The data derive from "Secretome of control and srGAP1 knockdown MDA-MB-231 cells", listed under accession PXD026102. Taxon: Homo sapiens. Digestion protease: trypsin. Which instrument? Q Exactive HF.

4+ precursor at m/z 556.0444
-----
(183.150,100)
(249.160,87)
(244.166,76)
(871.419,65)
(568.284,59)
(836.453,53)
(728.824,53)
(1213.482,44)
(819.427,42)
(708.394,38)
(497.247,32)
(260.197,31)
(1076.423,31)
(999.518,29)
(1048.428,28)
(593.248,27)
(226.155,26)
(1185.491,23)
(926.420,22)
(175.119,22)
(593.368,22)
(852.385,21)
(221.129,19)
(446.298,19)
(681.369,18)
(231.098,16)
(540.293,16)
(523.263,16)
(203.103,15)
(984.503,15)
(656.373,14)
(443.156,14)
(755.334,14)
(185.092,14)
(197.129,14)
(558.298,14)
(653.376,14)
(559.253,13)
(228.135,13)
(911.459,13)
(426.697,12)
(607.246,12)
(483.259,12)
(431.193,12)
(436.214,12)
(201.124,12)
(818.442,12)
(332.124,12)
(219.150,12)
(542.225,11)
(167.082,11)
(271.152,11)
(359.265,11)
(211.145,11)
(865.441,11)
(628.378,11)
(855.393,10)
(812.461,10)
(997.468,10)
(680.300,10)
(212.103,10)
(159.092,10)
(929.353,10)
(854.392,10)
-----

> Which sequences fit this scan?
RNPEAITEVVQLPNHFSNR, probability 0.99

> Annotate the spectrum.
- y1, 175.119
- b2, 271.152
- y7^2+, 436.214
- b4, 497.247
- y4, 523.263
- a5, 540.293
- b5, 568.284
- a6, 653.376
- b6, 681.369
- y14-18^2+, 818.442
- y7-17, 854.392
- y7-17 isotope, 855.393
- y7, 871.419
- b8, 911.459
- y8, 984.503

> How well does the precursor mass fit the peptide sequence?
+3.8 ppm, based on a calculated m/z of 556.0423.

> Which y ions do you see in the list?
y1, y4, y7 and y8.

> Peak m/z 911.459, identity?
Ion b8 is the peak at m/z 911.459: the first 8 residues (RNPEAITE), charge 1+.

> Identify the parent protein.
Stanniocalcin-1 (STC1, P52823), residues 140 to 158.